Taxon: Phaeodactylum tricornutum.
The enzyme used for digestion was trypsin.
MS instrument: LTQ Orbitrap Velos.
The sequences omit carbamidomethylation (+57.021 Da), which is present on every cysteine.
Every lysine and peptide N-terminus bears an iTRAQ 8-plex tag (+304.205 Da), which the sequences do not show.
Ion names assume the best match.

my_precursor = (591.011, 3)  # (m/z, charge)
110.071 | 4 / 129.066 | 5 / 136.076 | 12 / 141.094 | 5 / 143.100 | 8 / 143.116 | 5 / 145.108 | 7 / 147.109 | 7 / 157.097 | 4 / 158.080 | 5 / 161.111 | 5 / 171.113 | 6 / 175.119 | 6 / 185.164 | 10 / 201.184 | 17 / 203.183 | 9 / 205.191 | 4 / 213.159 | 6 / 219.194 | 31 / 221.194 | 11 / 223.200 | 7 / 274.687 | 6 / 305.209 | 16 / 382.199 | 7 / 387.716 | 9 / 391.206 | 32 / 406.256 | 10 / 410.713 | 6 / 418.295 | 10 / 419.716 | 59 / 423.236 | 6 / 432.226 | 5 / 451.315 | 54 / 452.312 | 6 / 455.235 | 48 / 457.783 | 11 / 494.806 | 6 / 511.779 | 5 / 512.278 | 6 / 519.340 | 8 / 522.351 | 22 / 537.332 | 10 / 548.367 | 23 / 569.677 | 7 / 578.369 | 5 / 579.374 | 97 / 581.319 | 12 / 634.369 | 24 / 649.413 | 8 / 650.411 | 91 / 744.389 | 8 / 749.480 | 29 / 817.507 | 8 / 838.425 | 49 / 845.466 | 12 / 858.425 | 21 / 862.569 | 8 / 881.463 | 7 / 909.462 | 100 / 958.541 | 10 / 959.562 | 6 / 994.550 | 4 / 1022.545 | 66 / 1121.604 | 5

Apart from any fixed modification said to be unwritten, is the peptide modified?
Yes, the peptide carries oxidation on M4.

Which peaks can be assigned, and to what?
909.46 is b6, 579.37 is y3, 650.41 is y4, 1022.55 is b7, 451.32 is y1, 838.43 is b5, 749.48 is y5, 634.37 is b3, 522.35 is y2, 305.21 is tag ion, 845.47 is b6-CH4SO, 185.16 is int(LV-CO), 406.26 is b1, 958.54 is b7-CH4SO, 862.57 is y6, 519.34 is b2, 569.68 is precursor-CH4SO 3+, 881.46 is a6, 213.16 is int(LV), 171.11 is int(VA), 129.07 is int(GA), 1121.60 is b8, 143.12 is int(VA-CO), 994.55 is a7

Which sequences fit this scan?
TLDM(ox)GALVAGAK
Reliability: almost certain, 99%

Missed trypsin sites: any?
There are none.

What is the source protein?
Clp R domain-containing protein (PHATRDRAFT_51134, B7G704), residues 241 to 252.

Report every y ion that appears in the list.
y1, y2, y3, y4, y5 and y6.

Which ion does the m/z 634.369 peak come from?
The peak at m/z 634.369 is assigned to b3, which represents the first 3 residues (TLD), charge 1+.